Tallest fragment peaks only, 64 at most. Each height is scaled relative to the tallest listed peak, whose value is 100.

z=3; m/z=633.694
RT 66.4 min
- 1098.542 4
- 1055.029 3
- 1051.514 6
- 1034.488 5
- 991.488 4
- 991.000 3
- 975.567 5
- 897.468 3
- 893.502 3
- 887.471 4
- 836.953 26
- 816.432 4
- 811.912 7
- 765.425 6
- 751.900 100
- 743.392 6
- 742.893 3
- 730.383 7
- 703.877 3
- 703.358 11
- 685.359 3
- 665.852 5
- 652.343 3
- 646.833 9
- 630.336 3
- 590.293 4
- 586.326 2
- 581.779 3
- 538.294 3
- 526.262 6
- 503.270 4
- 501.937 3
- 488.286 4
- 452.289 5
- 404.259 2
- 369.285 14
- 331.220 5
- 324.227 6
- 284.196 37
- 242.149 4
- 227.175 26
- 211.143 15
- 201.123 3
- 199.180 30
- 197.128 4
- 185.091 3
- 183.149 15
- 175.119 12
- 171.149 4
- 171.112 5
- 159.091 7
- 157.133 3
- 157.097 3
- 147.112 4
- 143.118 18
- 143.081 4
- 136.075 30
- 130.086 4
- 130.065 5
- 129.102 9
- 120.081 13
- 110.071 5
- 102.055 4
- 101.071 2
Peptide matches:
1) LLGIPLLQPYTTEERR - 0.99
Mods: none
Monoisotopic mass: 1898.0625 Da
Matched intensity: 68%
Species: Homo sapiens
Order not fixed by the main ion series: P5-L6, P9-E14
Annotation:
- 1098.542 4 <unknown>
- 1055.029 3 <unknown>
- 1051.514 6 <y8>
- 1034.488 5 <y8-NH3>
- 991.488 4 <unknown>
- 991.000 3 <unknown>
- 975.567 5 <unknown>
- 897.468 3 <unknown>
- 893.502 3 <y15 2+>
- 887.471 4 <unknown>
- 836.953 26 <y14 2+>
- 816.432 4 <unknown>
- 811.912 7 <unknown>
- 765.425 6 <unknown>
- 751.900 100 <y12 2+>
- 743.392 6 <y12-NH3 2+>
- 742.893 3 <y12-H2O 2+>
- 730.383 7 <unknown>
- 703.877 3 <unknown>
- 703.358 11 <unknown>
- 685.359 3 <unknown>
- 665.852 5 <unknown>
- 652.343 3 <unknown>
- 646.833 9 <y10 2+>
- 630.336 3 <unknown>
- 590.293 4 <y9 2+>
- 586.326 2 <unknown>
- 581.779 3 <y9-NH3 2+>
- 538.294 3 <unknown>
- 526.262 6 <y8 2+>
- 503.270 4 <unknown>
- 501.937 3 <unknown>
- 488.286 4 <unknown>
- 452.289 5 <int PLLQ>
- 404.259 2 <unknown>
- 369.285 14 <unknown>
- 331.220 5 <y2>
- 324.227 6 <int IPL>
- 284.196 37 <b3>
- 242.149 4 <int LQ>
- 227.175 26 <b2>
- 211.143 15 <int IP>
- 201.123 3 <unknown>
- 199.180 30 <a2>
- 197.128 4 <unknown>
- 185.091 3 <unknown>
- 183.149 15 <int IP-CO>
- 175.119 12 <y1>
- 171.149 4 <unknown>
- 171.112 5 <int LG>
- 159.091 7 <unknown>
- 157.133 3 <unknown>
- 157.097 3 <unknown>
- 147.112 4 <unknown>
- 143.118 18 <int LG-CO>
- 143.081 4 <unknown>
- 136.075 30 <imm(Y)>
- 130.086 4 <unknown>
- 130.065 5 <unknown>
- 129.102 9 <unknown>
- 120.081 13 <unknown>
- 110.071 5 <unknown>
- 102.055 4 <imm(E)>
- 101.071 2 <imm(Q)>

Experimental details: The biological material was derived from Homo sapiens. Sample details: material: ejaculated spermatozoa. Protein cleavage by trypsin. Note that fragmentation was by HCD.